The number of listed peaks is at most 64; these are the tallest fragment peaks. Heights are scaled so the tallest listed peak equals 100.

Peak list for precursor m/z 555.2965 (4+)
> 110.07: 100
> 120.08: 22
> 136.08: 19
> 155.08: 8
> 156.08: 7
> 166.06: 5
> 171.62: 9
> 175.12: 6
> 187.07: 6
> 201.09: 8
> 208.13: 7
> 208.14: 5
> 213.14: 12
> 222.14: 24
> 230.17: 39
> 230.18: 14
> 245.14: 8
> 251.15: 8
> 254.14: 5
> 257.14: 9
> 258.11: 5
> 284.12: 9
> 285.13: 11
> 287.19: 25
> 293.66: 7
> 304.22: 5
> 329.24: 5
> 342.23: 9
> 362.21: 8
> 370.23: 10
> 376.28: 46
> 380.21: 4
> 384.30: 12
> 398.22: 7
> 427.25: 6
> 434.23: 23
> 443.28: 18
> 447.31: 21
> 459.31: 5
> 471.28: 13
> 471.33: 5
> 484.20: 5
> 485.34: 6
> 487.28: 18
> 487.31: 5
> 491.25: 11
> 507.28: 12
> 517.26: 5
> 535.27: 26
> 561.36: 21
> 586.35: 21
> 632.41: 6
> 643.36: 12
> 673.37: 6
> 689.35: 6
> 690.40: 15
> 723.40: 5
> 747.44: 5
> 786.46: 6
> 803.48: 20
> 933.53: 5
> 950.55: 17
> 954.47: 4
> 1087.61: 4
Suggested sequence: [TMT6plex]-GM[Oxidation]TPGEAEIHFLENAK[TMT6plex] (confidence 0.99)
Chemical formula: C92[13C]8H158N22[15N]2O30S | Monoisotopic mass: 2217.1505 Da | Precursor mass error: +2.9 ppm | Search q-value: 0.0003 | Protein: Band 4.1-like protein 1 (EPB41L1, Q9H4G0) | Position in protein: 263-278 | Species: Homo sapiens | Precursor neutral mass: 2217.157 Da
Annotation: 110.07 [imm H] | 120.08 [imm F] | 155.08 [internal PG] | 187.07 [internal GE] | 201.09 [internal EA] | 230.17 [whole tag] | 251.15 [internal IH] | 257.14 [internal HF-CO] | 258.11 [internal GEA] | 284.12 [internal PGE] | 285.13 [internal HF] | 287.19 [b1] | 370.23 [b2-CH4SO] | 376.28 [y1] | 398.22 [internal IHF] | 434.23 [b2] | 447.31 [y2] | 471.28 [b3-CH4SO] | 484.20 [internal PGEAE] | 507.28 [a3] | 517.26 [b3-H2O] | 535.27 [b3] | 561.36 [y3] | 673.37 [y4-NH3] | 689.35 [b5] | 690.40 [y4] | 786.46 [y5-NH3] | 803.48 [y5] | 933.53 [y6-NH3] | 950.55 [y6] | 954.47 [b8-CH4SO] | 1087.61 [y7]

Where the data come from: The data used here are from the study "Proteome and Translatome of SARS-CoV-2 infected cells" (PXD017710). The specimen is from Homo sapiens. Experimental condition: run type: fraction series; material: cells; fraction: 4. Peptides were generated by digestion with trypsin. Instrument used: Q Exactive HF. Fragmentation used: HCD.